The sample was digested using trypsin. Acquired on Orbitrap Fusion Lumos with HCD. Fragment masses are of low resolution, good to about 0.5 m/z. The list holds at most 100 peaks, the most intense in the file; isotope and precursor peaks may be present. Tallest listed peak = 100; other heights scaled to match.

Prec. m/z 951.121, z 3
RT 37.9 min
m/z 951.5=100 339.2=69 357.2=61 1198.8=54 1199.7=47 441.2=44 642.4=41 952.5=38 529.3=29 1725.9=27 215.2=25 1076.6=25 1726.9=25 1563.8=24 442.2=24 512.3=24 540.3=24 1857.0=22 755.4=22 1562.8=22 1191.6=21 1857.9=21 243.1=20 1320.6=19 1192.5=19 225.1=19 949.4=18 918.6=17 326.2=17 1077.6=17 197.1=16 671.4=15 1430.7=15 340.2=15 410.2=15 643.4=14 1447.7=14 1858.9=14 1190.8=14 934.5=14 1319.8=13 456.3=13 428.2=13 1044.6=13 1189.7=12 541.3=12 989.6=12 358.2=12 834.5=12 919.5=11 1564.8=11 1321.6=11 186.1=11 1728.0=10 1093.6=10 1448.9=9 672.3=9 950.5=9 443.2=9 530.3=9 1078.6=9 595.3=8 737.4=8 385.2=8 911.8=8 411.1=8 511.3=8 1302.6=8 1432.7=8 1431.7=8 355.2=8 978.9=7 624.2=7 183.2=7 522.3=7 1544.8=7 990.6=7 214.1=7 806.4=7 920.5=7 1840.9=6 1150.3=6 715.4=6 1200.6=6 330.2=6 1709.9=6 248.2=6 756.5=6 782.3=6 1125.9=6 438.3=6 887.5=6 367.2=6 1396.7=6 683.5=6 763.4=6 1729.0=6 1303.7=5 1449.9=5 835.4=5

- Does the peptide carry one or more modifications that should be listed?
  Nope.

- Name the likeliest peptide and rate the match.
  ELNVPLDDVMYDQQDSAYILSGHTK
Conf.: near certain, 99%

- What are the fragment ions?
  a_2 (215.2) | b_2-H2O (225.1) | b_2 (243.1) | y_2 (248.2) | b_3-H2O (339.2) | b_3 (357.2) | b_3 iso1 (358.2) | y_3-H2O (367.2) | y_3 (385.2) | a_4 (428.2) | b_4-H2O (438.3) | y_4 (442.2) | y_4 iso1 (443.2) | b_4 (456.3) | y_5-H2O (511.3) | y_5-NH3 (512.3) | y_5 (529.3) | y_5 iso1 (530.3) | y_6 (642.4) | y_6 iso1 (643.4) | y_7-H2O (737.4) | y_7 (755.4) | y_7 iso1 (756.5) | b_7-H2O (763.4) | y_8 (918.6) | y_8 iso1 (919.5) | y_9 (989.6) | y_9 iso1 (990.6) | y_10 (1076.6) | y_10 iso1 (1077.6) | y_19^2+ (1093.6) | y_20^2+ (1150.3) | y_21-H2O^2+ (1189.7) | y_11 (1191.6) | y_11 iso1 (1192.5) | y_21^2+ (1198.8) | y_12 (1319.8) | y_13-NH3 (1430.7) | y_13-NH3 iso1 (1431.7) | y_13 (1447.7) | y_13 iso1 (1448.9) | y_14 (1562.8) | y_14 iso1 (1563.8) | y_15 (1725.9) | y_15 iso1 (1726.9) | y_16 (1857.0) | y_16 iso1 (1857.9)

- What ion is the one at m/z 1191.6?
  m/z: 1191.6 | Ion: y_11 | Description: the last 11 residues (DSAYILSGHTK), charge 1+

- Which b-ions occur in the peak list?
  b2, b3 and b4.